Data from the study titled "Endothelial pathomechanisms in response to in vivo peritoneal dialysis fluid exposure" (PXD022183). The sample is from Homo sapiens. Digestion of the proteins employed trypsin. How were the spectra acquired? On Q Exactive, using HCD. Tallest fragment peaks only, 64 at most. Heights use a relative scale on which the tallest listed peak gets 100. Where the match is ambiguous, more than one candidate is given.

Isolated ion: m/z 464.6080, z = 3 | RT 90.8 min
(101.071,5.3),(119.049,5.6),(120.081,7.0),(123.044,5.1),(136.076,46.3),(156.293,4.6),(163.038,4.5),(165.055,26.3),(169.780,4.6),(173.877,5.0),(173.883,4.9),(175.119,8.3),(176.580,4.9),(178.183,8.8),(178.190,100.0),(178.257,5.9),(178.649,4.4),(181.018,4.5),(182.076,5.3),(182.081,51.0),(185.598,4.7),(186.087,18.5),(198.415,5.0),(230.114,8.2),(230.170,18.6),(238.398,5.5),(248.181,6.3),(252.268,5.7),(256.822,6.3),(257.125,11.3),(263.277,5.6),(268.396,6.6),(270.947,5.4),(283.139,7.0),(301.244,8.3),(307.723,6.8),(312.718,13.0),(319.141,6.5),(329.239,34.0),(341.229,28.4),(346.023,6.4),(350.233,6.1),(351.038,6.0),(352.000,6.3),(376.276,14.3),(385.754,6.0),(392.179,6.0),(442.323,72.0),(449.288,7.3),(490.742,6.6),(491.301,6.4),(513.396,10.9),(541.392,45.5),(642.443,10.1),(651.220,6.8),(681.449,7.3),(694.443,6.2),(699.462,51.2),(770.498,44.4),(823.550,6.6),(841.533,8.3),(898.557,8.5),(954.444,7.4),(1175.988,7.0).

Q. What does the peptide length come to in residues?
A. 12 residues long.

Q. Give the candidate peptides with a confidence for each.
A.
* (tmt)-VLVTGAAGQIAY | almost certain

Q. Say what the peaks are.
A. 101.07 immonium Q, 136.08 immonium Y, 182.08 y1, 186.09 int(GQ), 230.11 int(TGA), 230.17 cleaved tag, 257.13 int(AGQ), 301.24 a1, 329.24 b1, 442.32 b2, 513.40 a3, 541.39 b3, 642.44 b4, 681.45 b5-H2O, 699.46 b5, 770.50 b6, 841.53 b7, 898.56 b8

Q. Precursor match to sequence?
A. Error -0.1 ppm vs. calculated m/z 464.6080.

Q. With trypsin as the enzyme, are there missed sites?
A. The peptide contains none.

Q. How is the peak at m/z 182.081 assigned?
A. m/z 182.081 represents y1, namely the last residue (Y), charge 1+.